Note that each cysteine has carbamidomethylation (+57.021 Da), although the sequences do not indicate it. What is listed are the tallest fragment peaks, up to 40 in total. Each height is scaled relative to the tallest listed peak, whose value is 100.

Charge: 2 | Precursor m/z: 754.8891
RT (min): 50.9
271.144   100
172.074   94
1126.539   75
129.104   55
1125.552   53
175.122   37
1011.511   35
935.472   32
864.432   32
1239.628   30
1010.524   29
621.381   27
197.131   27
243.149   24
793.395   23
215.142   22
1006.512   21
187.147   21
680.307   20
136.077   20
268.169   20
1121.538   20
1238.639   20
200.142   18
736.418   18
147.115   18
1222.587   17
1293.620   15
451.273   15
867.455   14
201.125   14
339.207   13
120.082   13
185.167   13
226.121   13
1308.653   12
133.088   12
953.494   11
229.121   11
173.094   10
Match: GNVIDGSMNGIYLR
Estimated confidence: confident, 99%
Precursor error: +12.1 ppm | Matched intensity: 42% | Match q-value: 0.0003 | From protein: Cellobiose phosphorylase (MX635_02795, A0AAW8R793) | Location: 36-49 | Measured neutral mass: 1507.764 Da | Order not shown by the fragments: G1-N2, S7-N9, G10-I11, Y12-L13
Fragment ions:
136.08  imm. Y
172.07  b2
175.12  y1
201.13  internal ID-CO
229.12  internal ID
243.15  a3
271.14  b3
451.27  y3
621.38  y5
953.49  y8
1010.52  y9
1125.55  y10
1238.64  y11
Apparently also in the isolation window: LTATDAAAINEFDR, 2+, precursor 754.38. Ions: b2 215.14, y5 680.31, y6 793.40, y7 864.43, y8 935.47, y9 1006.51, y10 1121.54, y11 1222.59, y12 1293.62

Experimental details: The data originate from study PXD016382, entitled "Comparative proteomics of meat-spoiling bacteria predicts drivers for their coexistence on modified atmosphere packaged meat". Experimental condition: material: bacterial cells; medium: meat simulation medium; time: exponential growth phase. Digest: trypsin. The instrument was Q Exactive HF-X, and the fragmentation method was HCD.